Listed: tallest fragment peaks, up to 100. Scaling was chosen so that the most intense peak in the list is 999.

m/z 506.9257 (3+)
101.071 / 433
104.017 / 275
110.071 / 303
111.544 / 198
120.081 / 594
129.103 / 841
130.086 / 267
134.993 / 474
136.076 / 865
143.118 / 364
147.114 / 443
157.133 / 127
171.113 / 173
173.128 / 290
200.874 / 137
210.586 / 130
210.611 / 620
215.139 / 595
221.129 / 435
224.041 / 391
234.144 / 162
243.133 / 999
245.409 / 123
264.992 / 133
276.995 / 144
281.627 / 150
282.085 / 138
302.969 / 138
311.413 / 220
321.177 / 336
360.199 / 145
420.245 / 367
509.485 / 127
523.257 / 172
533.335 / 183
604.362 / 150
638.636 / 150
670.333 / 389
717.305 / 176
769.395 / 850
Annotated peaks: 129.103: y_1-H2O, 147.114: y_1, 101.071: imm(Q), 420.245: y_4, 321.177: y_3, 130.086: y_1-NH3, 533.335: y_5, 234.144: y_2, 604.362: y_6
Proposed sequence: KDIEDDAQALVSSK
Reliability: probable, 90%
Modifications: none
Elemental formula: C63H107N17O26
Calculated mass: 1517.7573 Da
Precursor mass error: -1.3 ppm
Explained intensity: 24%
Bond coverage: 6 of 13
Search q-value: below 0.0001
Species: Bacillus subtilis
Observed mass: 1517.755 Da
Stretches of unproven order: K1-Q8

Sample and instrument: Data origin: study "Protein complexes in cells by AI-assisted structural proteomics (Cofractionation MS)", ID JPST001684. Species of origin: Bacillus subtilis subsp. subtilis str. 168. Conditions of this sample: strain: 168. The peptides come from proteins digested with trypsin. Instrument used: Q Exactive.